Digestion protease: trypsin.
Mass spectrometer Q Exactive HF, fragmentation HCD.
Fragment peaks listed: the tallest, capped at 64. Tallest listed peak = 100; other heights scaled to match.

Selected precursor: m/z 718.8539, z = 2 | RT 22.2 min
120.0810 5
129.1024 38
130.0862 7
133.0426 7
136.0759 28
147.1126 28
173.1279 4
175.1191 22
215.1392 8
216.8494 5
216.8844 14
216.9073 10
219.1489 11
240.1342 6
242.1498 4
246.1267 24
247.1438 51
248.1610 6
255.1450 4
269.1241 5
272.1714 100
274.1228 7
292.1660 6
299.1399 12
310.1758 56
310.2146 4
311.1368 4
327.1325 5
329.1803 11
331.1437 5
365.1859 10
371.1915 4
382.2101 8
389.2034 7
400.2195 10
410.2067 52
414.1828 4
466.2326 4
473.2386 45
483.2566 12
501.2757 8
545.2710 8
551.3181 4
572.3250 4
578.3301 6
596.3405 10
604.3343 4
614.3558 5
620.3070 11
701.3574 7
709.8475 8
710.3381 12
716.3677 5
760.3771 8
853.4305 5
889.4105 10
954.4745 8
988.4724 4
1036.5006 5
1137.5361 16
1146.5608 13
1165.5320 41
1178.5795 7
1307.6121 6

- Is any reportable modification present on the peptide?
  Yes, the peptide carries carbamidomethylation on C1.

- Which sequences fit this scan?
  C(cam)LGTVEGYREPR, probability 99%

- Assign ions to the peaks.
  175.1191 [y1], 272.1714 [y2], 389.2034 [y6++], 274.1228 [b2], 331.1437 [b3], 1036.5006 [b9], 1165.5320 [b10], 255.1450 [y2-NH3], 760.3771 [y6-NH3], 889.4105 [y7-NH3], 545.2710 [y9-NH3++], 1146.5608 [y10-NH3], 414.1828 [b4-H2O], 133.0426 [a1], 246.1267 [a2], 1137.5361 [a10], 709.8475 [prec-H2O++], 710.3381 [prec-NH3++], 136.0759 [imm(Y)]